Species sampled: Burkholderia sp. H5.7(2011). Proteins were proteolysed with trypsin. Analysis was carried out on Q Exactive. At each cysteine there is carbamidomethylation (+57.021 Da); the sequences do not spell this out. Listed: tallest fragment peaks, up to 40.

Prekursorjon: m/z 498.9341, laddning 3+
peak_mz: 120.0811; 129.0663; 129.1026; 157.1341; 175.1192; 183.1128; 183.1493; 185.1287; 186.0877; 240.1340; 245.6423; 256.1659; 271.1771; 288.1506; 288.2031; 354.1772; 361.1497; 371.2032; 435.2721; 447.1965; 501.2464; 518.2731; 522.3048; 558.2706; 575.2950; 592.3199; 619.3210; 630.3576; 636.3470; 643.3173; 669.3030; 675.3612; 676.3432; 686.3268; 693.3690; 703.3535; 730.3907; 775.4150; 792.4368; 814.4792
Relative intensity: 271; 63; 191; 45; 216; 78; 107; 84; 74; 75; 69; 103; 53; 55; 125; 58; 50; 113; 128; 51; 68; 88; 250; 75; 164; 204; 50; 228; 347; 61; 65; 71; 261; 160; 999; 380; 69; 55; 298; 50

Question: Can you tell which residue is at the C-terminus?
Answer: Arginine (R)

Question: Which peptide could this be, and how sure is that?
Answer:
* KQNFGQVGNSFIR | 0.99

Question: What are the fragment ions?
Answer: 175.1192 = y1; 288.2031 = y2; 435.2721 = y3; 522.3048 = y4; 636.3470 = y5; 693.3690 = y6; 792.4368 = y7; 371.2032 = b3; 518.2731 = b4; 575.2950 = b5; 288.1506 = b5++; 703.3535 = b6; 271.1771 = y2-NH3; 619.3210 = y5-NH3; 675.3612 = y6-H2O; 676.3432 = y6-NH3; 775.4150 = y7-NH3; 240.1340 = b2-NH3; 120.0811 = b2-H2O++; 354.1772 = b3-NH3; 501.2464 = b4-NH3; 558.2706 = b5-NH3; 686.3268 = b6-NH3; 186.0877 = GQ internal; 447.1965 = QNFG internal

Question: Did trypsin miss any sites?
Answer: The sequence shows 1: after K1.

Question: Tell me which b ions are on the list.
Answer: b3, b4, b5 and b6.

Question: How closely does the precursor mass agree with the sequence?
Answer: Theoretical m/z 498.9319; mass error +4.4 ppm.

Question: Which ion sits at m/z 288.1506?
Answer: The peak at m/z 288.1506 comes from b5++, that is, the first 5 residues (KQNFG), charge 2+.